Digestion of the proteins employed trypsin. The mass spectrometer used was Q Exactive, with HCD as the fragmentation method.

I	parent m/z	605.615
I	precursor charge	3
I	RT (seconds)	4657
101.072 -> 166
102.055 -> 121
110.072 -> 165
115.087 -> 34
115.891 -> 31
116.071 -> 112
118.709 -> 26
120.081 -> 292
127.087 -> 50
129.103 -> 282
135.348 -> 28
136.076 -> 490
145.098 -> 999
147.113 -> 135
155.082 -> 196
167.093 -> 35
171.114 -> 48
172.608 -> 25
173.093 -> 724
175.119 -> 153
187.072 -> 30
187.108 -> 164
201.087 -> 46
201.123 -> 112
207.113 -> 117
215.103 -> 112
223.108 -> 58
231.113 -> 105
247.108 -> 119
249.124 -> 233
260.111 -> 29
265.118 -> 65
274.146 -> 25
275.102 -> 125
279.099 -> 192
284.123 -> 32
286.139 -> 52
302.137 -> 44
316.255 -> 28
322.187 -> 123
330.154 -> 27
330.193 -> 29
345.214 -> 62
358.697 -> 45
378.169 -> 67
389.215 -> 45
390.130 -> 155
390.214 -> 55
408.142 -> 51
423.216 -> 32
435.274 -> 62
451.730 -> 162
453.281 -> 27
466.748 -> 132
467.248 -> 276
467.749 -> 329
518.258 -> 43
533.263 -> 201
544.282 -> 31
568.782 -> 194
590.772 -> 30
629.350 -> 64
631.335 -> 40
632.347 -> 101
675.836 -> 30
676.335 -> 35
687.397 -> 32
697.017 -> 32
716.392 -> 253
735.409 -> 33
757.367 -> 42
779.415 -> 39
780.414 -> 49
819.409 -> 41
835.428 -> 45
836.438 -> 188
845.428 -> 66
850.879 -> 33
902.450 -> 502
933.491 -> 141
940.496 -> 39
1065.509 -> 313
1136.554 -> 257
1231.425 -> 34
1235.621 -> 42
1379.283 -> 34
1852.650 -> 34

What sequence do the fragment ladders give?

The precursor's neutral mass is 1813.823 Da, given m/z 605.615 and charge 3+.

The y ladder begins at 19.018 (water plus a proton) and is read from the C-terminus:
y1 175.119: +156.101 = R
y2 322.187: +147.068 = F
y3 435.274: +113.087 = L/I
y4 629.350: +194.076 = H(+57.02)
y5 716.392: +87.042 = S
y6 845.428: +129.036 = E
y7 902.450: +57.022 = G
y8 1065.509: +163.059 = Y
y9 1136.554: +71.045 = A
y10 1235.621: +99.067 = V
From the end of the y ladder to the whole peptide (MH+): 579.21 = unidentified residues

Start at 1.007 (a proton) and follow the b series from the N-terminus:
b2 173.093: +172.086 = a gap that could be A + T
b3 302.137: +129.044 = E

Across the two ladders, b 302.137 to the complement of y 1235.621: 278.08 = a gap that could be D + Y, or M + M(+15.99)

What the steps support is [172.086]E[278.08]VAYGESH[+57.0215]LFR; they leave the rest open. L stands for leucine or isoleucine, which have the same mass.

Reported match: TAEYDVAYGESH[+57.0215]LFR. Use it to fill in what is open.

Gap 172.086 -> TA (172.085)
Gap 278.08 -> YD (278.090)
Its calculated mass is 1813.827 Da, and the precursor gives 1813.823.

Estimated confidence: highly likely
Assignments:
y1+ +R 175.119
y2+ +F 322.187
y3+ +L 435.274
y4+ +H[+57.0215] 629.350
y5+ +S 716.392
y5++ 358.697
y6+ +E 845.428
y6++ 423.216
y7+ +G 902.450
y7++ 451.730
y8+ +Y 1065.509
y8++ 533.263
y9+ +A 1136.554
y9++ 568.782
y10+ +V 1235.621
y11++ +D 675.836
y12++ +Y 757.367
b2+ +TA 173.093
b3+ +E 302.137
b2-H2O+ 155.082
b3-H2O+ 284.123
a2+ 145.098
int(VA) 171.114
int(GE) 187.072
int(DV-CO) 187.108
int(AE) 201.087
int(DV) 215.103
int(YD) 279.099
int(DVA) 286.139
int(YDV) 378.169
int(EYD-H2O) 390.130
int(EYD) 408.142
Imm-E 102.055
Imm-H 110.072
Imm-F 120.081
Imm-Y 136.076
y11++ isotope 676.335